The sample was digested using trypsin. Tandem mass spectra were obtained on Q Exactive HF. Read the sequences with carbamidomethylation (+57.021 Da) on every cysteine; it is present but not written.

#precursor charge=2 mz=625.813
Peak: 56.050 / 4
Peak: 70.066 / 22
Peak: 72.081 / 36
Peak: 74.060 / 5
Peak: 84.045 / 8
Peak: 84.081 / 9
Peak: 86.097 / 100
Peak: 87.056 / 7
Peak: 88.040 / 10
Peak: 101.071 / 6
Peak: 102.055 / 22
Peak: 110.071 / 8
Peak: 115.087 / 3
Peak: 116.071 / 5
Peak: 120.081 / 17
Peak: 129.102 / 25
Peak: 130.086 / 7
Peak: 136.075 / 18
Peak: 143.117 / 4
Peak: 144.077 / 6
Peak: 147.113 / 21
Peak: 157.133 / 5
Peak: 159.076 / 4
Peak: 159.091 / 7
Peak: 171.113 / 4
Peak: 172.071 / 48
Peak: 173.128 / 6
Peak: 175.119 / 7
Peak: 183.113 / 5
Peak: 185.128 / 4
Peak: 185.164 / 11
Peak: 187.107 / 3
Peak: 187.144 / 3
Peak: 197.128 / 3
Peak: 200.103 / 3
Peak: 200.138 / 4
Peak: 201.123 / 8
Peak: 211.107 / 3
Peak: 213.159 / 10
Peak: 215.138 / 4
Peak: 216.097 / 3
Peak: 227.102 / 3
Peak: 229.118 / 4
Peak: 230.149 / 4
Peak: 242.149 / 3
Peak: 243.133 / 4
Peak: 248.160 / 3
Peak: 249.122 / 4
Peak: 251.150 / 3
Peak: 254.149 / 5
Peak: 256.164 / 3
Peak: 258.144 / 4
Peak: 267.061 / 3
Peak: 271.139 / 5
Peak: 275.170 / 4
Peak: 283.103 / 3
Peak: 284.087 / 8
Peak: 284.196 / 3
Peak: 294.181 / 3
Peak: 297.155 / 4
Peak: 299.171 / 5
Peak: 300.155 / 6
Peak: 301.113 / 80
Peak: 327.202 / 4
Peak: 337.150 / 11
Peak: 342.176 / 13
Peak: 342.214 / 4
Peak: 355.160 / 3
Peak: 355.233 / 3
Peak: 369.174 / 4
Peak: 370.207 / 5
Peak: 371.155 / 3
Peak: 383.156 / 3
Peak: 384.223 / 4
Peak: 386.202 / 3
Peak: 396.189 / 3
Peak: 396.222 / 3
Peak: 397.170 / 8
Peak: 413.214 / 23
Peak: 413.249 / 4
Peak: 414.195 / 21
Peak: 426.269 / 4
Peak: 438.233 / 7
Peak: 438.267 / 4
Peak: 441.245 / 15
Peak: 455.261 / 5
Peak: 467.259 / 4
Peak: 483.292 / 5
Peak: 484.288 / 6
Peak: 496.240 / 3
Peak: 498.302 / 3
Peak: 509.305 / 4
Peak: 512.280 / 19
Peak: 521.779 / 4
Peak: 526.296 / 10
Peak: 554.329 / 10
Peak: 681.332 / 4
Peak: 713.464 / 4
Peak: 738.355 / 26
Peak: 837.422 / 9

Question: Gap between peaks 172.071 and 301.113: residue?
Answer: That is a gap of 129.042, so it matches glutamate (E) (residue mass 129.043).

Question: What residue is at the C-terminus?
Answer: K = lysine.

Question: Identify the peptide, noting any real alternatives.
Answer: NGEIVGGWYQK
Match confidence: very strong
Other possibilities: none found

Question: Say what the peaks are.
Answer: immonium L/I (86.097), b3 (301.113), b2 (172.071), immonium V (72.081), y6 (738.355), y1-H2O (129.102), immonium E (102.055), b4 (414.195), y1 (147.113), immonium Y (136.075), internal-IV-CO (185.164), internal-IV (213.159), y7 (837.422), immonium K-NH3 (84.081), immonium E-H2O (84.045), b4-NH3 (397.170), b3-NH3 (284.087), y1-NH3 (130.086), y3 (438.233), a1 (87.056), immonium W (159.091), immonium Q (101.071), internal-GEI (300.155), a2 (144.077), y2 (275.170), internal-EI-CO (215.138), internal-EI (243.133), y5 (681.332), internal-IVGG (327.202), y2-NH3 (258.144), b3-H2O (283.103), a4 (386.202), b4-H2O (396.189), b5-NH3 (496.240)

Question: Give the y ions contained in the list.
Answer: y1, y2, y3, y5, y6 and y7.

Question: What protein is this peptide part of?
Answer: Eukaryotic translation initiation factor 2A (CNAG_05366, J9VWD6), residues 112 to 122.